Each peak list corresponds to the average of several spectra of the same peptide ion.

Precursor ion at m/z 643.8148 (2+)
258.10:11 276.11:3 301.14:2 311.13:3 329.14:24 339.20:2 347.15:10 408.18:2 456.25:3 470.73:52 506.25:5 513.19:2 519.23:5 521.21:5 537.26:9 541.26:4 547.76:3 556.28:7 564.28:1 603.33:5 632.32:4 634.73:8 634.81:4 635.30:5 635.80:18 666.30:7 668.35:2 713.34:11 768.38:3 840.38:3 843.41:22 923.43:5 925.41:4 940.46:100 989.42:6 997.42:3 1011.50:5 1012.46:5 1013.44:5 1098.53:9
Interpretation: TSSAPPNLDEQK
Match probability: 0.99
Chemical formula: C53H87N15O22 | Monoisotopic mass: 1285.6150 Da | Bonds covered: 7 of 11 | Order taken from the database: T1-S2, D9-K12
Ions assigned: 519.23 is y4, 632.32 is y5, 843.41 is y7, 940.46 is y8, 470.73 is y8²⁺, 1011.50 is y9, 506.25 is y9²⁺, 1098.53 is y10, 276.11 is b3, 347.15 is b4, 541.26 is b6, 768.38 is b8, 923.43 is y8-NH3, 258.10 is b3-H2O, 329.14 is b4-H2O, 634.81 is precursor-H2O²⁺, 635.30 is precursor-NH3²⁺, 537.26 is int PPNLD, 666.30 is int PPNLDE

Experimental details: The sample material stems from Zea mays. The peptide ions were fragmented by CID.